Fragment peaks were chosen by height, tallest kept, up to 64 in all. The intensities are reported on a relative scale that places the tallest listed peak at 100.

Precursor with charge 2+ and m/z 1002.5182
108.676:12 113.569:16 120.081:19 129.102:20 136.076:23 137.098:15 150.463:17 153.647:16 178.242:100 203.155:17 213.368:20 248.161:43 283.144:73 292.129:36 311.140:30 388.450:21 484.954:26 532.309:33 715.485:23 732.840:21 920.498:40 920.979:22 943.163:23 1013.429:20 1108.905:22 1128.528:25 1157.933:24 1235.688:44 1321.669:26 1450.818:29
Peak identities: 283.14 a(2), 1235.69 y(12), 248.16 y(2), 920.50 y(9), 532.31 y(5), 311.14 b(2), 1450.82 y(14), 136.08 imm Y, 129.10 y(1)-H2O, 120.08 imm F
Peptide: FYQDSKTTITSTVGNITK
ID confidence: fairly confident
PTMs: none
Cleavages seen: 6 of 17
Protein's organism: Prevotella intermedia
Measured neutral mass: 2003.022 Da
Residues whose order the peaks leave open: F1-Y2, Q3-D4, S5-K6, T7-I9, T10-V13, G14-I16, T17-K18

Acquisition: Sample: Prevotella intermedia ATCC 25611 = DSM 20706. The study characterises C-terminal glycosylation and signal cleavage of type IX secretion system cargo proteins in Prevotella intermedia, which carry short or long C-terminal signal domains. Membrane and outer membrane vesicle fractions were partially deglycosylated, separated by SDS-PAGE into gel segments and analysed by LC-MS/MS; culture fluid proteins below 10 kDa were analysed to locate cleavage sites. Recorded for this sample: strain: ATCC 25611; medium: brain-heart infusion and tryptic soy broth with hemin, vitamin K and cysteine; time: 24 h growth. Peptides were produced with trypsin as the protease. The instrument used was Orbitrap Fusion Lumos.